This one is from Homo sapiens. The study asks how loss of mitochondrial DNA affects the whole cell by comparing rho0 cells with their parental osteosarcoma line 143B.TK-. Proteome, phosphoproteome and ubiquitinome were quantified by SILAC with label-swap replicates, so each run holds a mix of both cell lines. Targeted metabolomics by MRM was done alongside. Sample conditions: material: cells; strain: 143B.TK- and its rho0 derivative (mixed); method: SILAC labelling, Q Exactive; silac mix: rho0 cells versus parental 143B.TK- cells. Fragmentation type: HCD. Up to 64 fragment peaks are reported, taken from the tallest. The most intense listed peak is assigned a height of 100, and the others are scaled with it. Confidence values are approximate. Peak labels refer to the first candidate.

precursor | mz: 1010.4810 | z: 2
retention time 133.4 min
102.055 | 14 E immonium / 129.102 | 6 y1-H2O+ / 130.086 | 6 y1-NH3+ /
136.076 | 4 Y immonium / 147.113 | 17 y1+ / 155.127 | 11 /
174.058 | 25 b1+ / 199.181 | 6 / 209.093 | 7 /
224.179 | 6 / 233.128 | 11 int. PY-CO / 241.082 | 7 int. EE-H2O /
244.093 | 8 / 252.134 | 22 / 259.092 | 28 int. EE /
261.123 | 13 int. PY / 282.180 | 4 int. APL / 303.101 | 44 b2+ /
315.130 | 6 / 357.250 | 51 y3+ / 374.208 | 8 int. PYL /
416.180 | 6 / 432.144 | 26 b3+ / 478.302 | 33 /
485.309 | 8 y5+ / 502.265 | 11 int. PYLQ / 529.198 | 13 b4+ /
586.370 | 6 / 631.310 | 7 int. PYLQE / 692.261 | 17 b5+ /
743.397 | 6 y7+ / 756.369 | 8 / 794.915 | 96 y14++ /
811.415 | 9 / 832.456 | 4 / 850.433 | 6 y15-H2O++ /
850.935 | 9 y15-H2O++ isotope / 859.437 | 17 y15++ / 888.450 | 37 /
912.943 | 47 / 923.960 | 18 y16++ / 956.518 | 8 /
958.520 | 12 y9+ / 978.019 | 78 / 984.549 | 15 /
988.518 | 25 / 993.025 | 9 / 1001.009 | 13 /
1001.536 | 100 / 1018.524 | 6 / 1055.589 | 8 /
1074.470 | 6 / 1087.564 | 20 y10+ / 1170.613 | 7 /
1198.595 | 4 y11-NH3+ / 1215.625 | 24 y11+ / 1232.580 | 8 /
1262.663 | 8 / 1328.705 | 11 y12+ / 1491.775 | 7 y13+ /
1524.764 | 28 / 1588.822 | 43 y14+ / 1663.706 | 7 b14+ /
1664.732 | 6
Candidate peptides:
  (ac)-MEEPYLQESKEEGAPLK (prob. 99%)
Mass error: -1.6 ppm
Intensity explained: 52%
Bonds covered: 12 of 16
Protein match: Polyhomeotic-like protein 2 (PHC2, Q8IXK0)
Protein's organism: Homo sapiens
Residues whose order the peaks leave open: S9-K10, G13-A14, P15-L16